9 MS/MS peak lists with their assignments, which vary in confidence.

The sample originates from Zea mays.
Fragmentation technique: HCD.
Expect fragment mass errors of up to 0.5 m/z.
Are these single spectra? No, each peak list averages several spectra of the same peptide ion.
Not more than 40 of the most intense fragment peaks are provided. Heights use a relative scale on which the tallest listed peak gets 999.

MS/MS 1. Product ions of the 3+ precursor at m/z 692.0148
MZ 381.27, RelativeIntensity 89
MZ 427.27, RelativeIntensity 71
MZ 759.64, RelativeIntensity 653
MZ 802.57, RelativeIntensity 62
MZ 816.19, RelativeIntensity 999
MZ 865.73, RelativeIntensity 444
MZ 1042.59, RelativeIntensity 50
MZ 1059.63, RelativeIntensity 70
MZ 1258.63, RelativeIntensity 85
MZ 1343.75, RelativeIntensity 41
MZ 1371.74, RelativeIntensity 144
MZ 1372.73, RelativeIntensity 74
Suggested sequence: TNEVLSEEIQERDEAALK
Reliability: fairly high, 90%
Could also be: -
Explained intensity: 84%
Matched peaks:
b4-NH3: 427.27
y13++: 759.64
y7: 802.57
y14++: 816.19
y15++: 865.73
y9-NH3: 1042.59
y9: 1059.63

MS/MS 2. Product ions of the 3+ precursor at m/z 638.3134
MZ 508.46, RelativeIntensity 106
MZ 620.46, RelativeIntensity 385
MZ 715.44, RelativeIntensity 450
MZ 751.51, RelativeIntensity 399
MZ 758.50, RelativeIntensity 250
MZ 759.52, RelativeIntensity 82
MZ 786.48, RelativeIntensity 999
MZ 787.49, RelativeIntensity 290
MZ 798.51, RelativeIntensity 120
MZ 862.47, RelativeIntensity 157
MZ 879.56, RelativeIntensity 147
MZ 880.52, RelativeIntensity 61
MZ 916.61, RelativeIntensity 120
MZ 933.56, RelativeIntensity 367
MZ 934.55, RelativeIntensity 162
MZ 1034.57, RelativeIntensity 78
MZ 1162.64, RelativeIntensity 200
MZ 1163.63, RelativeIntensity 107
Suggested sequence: SRNDELAFTQMINM[+15.9949]VK
Reliability: fairly high, 85%
Could also be: another sequence or form (very low, 15%)
Explained intensity: 90%
Matched peaks:
y5: 620.46
b6: 715.44
y6: 751.51
a7: 758.50
b7: 786.48
b7 isotope: 787.49
y7-NH3: 862.47
y7: 879.56
y7 isotope: 880.52
b8: 933.56
b8 isotope: 934.55
b9: 1034.57
b10: 1162.64
b10 isotope: 1163.63

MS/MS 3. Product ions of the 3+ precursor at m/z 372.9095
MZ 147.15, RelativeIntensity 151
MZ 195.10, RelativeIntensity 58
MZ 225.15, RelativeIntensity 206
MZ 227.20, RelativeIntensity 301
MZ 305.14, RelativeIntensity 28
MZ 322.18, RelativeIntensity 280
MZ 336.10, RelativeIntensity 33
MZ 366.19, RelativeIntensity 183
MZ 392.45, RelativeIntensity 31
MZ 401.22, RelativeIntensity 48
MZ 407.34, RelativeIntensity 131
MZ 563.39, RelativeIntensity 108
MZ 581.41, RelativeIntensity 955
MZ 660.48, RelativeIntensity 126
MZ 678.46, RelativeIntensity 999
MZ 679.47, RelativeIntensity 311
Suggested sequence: VLILPPSHLK
Reliability: fairly high, 90%
Could also be: -
Explained intensity: 76%
Matched peaks:
y1: 147.15
b2-H2O: 195.10
y6+++: 227.20
y5-H2O: 563.39
y5: 581.41
y6-H2O: 660.48
y6: 678.46
y6 isotope: 679.47

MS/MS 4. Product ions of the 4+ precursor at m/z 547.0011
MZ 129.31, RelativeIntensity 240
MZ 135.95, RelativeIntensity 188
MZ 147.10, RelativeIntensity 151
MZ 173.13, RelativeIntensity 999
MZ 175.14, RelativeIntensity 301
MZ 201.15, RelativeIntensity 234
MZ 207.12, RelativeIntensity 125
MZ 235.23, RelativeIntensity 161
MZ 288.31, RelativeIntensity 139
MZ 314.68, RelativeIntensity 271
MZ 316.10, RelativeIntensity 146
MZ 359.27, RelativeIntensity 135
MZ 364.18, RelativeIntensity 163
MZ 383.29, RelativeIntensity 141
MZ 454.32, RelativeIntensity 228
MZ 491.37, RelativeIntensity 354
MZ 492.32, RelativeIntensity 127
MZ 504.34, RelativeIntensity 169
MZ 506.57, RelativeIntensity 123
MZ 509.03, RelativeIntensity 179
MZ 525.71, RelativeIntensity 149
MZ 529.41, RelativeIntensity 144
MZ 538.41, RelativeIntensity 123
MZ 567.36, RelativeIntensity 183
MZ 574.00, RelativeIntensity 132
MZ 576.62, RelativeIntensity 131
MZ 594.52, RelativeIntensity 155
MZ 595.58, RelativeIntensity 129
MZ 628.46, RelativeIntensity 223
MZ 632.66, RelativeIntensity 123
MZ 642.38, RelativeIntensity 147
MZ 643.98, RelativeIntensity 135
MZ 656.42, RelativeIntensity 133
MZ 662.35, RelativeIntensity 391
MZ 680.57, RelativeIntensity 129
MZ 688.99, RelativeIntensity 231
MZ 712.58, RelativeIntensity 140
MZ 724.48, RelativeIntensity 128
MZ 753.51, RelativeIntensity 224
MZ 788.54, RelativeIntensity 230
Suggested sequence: SLAEDMN[+0.9840]HVTEDDVHSTKR
Reliability: high, 99%
Could also be: -
Explained intensity: 40%
Matched peaks:
a2: 173.13
y1: 175.14
b2: 201.15
b4-H2O: 383.29
y4: 491.37
y4 isotope: 492.32
y10++: 594.52
y5: 628.46
y11++: 643.98
y17+++: 662.35
y12++: 712.58

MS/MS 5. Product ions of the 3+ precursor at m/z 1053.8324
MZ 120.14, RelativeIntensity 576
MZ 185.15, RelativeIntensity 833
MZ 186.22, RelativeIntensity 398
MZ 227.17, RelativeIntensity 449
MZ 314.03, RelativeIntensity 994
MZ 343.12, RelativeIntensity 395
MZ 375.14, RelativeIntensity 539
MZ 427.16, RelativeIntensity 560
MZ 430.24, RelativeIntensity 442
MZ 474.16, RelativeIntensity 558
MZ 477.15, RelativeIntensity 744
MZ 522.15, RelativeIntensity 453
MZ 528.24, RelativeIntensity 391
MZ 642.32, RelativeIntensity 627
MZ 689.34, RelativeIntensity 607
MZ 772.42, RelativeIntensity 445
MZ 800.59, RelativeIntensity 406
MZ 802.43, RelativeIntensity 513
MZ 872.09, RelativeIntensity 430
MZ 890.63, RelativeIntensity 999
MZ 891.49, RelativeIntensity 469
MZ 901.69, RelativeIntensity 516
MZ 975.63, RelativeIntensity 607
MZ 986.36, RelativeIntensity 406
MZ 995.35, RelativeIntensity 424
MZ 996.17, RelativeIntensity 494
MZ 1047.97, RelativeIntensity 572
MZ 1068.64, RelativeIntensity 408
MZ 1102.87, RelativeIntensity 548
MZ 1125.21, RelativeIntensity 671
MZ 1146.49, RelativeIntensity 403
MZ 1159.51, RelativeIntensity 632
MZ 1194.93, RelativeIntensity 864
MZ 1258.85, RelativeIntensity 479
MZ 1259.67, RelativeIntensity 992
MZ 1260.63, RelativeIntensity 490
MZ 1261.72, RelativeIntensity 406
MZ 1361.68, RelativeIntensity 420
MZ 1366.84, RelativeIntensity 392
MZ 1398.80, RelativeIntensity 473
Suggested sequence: SPELTN[+0.9840]EAIVDGWFHTGDIGEM[+15.9949]TPDGILK
Reliability: high, 99%
Could also be: -
Explained intensity: 48%
Matched peaks:
imm. F: 120.14
b2: 185.15
b3: 314.03
b4: 427.16
y4: 430.24
b5: 528.24
y6: 642.32
b7: 772.42
y15++: 800.59
y8: 890.63
y8 isotope: 891.49
y18++: 995.35
precursor-H2O+++: 1047.97
y20++: 1102.87
y21++: 1159.51
y22++: 1194.93
y13: 1361.68
y25++: 1366.84

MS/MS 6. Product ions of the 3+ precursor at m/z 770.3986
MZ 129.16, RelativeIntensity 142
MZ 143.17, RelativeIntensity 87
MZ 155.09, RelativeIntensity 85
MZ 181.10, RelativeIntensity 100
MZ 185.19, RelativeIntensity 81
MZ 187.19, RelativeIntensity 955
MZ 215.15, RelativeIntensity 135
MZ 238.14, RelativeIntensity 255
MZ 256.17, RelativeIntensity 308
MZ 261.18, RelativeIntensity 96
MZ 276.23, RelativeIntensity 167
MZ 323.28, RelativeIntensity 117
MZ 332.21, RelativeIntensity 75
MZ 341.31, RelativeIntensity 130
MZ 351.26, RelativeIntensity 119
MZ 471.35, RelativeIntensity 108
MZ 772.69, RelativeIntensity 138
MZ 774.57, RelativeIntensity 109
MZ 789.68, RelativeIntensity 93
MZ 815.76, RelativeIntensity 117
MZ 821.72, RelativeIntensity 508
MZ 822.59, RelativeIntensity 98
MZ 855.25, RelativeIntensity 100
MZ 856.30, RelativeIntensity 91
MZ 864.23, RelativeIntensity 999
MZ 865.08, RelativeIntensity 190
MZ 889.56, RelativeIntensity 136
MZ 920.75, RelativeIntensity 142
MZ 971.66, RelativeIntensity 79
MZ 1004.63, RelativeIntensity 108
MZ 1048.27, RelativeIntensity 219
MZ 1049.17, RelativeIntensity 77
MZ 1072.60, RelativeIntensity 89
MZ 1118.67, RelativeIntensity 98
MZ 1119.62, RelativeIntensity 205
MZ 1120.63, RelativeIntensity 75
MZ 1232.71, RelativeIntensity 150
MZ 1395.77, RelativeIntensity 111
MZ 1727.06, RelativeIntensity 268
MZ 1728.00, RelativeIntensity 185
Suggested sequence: TIGPTLPSFYLDDDRFPLNK
Reliability: high, 99%
Could also be: -
Explained intensity: 62%
Matched peaks:
y1-H2O: 129.16
b4++: 185.19
a2: 187.19
b2: 215.15
y2: 261.18
a4: 341.31
b4-H2O: 351.26
y4: 471.35
y6: 774.57
y13++: 815.76
y14++: 864.23
y7: 889.56
y15++: 920.75
y8: 1004.63
y18++: 1048.27
y9: 1119.62
y9 isotope: 1120.63
y10: 1232.71
y11: 1395.77
y14: 1727.06
y14 isotope: 1728.00

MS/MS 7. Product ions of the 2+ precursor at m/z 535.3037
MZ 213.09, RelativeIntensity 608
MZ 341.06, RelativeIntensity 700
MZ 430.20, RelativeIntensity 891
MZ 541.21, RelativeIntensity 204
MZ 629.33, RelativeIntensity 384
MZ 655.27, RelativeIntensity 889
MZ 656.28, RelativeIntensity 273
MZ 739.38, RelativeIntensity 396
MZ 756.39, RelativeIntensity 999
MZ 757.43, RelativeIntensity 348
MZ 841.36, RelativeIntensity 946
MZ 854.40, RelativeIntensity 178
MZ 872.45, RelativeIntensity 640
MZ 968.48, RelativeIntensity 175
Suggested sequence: TPDQVVAIAR
Reliability: fairly high, 90%
Could also be: -
Explained intensity: 46%
Matched peaks:
y3-H2O: 341.06
y4: 430.20
b5: 541.21
y7: 756.39
y7 isotope: 757.43
y8-NH3: 854.40
y9: 968.48

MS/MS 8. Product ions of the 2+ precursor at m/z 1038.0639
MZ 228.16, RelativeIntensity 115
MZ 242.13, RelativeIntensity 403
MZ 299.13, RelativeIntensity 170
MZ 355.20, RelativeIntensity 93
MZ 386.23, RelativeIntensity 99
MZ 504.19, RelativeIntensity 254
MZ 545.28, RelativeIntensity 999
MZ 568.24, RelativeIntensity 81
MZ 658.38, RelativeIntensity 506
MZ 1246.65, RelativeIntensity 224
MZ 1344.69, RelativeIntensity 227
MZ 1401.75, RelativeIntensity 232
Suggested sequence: VAYVLQGVGTC[+57.0215]GLVLPEATK
Reliability: low, 60%
Could also be: another sequence or form (low, 40%)
Matched peaks:
y5: 545.28
y6: 658.38
y13: 1344.69
y14: 1401.75

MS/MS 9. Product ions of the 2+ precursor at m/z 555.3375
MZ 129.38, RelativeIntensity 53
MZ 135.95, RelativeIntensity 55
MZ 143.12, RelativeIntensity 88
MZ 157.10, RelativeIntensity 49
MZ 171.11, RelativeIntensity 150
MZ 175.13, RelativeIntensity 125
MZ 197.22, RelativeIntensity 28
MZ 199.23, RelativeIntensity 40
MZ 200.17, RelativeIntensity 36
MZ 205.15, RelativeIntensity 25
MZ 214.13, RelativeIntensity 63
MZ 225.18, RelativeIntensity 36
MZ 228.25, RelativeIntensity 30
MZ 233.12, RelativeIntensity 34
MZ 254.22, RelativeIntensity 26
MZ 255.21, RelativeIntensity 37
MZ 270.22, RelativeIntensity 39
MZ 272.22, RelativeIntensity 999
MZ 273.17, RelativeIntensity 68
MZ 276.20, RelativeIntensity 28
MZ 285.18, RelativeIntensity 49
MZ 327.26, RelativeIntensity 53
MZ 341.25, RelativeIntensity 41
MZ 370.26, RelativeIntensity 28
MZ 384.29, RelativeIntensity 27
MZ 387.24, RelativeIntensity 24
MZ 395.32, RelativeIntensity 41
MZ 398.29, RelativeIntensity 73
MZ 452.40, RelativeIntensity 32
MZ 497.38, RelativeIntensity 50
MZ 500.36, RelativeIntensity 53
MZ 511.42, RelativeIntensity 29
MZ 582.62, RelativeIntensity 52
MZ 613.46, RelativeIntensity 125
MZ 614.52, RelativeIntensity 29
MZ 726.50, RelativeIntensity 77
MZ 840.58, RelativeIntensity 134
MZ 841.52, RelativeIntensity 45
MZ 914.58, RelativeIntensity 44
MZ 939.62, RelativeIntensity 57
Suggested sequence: VAVNLILDPR
Reliability: high, 99%
Could also be: -
Explained intensity: 70%
Matched peaks:
a2: 143.12
y1-H2O: 157.10
b2: 171.11
y1: 175.13
y2-H2O: 254.22
y2-NH3: 255.21
b3: 270.22
y2: 272.22
y3-NH3: 370.26
b4: 384.29
y3: 387.24
b5: 497.38
y4: 500.36
y5: 613.46
y5 isotope: 614.52
y6: 726.50
y7: 840.58
y7 isotope: 841.52
y8: 939.62